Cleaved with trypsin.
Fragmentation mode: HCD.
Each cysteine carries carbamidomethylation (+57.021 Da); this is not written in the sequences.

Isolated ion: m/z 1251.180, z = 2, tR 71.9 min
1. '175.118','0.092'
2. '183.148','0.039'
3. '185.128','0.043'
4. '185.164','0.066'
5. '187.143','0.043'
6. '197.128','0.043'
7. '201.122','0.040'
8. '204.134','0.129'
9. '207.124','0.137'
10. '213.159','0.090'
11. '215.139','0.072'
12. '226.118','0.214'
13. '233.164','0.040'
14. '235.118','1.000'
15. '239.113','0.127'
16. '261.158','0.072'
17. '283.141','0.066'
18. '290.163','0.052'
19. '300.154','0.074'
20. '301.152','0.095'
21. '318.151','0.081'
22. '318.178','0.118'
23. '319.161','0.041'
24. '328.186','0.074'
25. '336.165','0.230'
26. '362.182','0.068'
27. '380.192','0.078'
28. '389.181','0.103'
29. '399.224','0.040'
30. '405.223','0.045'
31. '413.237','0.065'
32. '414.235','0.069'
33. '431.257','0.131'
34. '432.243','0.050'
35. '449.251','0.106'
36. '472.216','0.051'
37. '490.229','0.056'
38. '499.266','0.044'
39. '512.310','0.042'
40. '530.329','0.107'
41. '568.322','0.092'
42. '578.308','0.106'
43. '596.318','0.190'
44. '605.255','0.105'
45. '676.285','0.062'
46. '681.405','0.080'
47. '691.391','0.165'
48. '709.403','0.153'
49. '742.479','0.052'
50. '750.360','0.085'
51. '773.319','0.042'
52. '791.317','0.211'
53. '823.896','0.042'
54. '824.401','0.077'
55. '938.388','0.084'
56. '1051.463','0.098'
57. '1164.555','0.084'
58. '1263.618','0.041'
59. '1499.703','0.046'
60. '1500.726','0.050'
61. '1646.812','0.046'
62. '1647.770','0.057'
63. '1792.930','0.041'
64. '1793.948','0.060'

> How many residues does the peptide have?
It has 22 residues.

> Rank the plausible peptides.
PHTLFLPQYTDADFILVVLNGK - high, 99%

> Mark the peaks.
204.134 y2, 318.178 y3, 431.257 y4, 530.329 y5, 742.479 y7, 1792.930 y16, 235.118 b2, 336.165 b3, 449.251 b4, 596.318 b5, 709.403 b6, 1499.703 b13, 750.360 b13++, 823.896 b14++, 301.152 y3-NH3, 414.235 y4-NH3, 318.151 b3-H2O, 578.308 b5-H2O, 691.391 b6-H2O, 207.124 a2, 568.322 a5, 681.405 a6, 185.164 internal LV-CO, 187.143 internal TL-CO, 197.128 internal TL-H2O, 213.159 internal LV, 215.139 internal TL, 226.118 internal PQ, 233.164 internal LF-CO, 239.113 internal HT, 261.158 internal LF, 389.181 internal PQY, 490.229 internal PQYT, 499.266 internal HTLF, 605.255 internal PQYTD, 824.401 b14++ M+1, 1793.948 y16 M+1

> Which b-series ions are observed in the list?
b2, b3, b4, b5, b6, b13 and b14.

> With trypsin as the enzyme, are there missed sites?
Zero missed sites.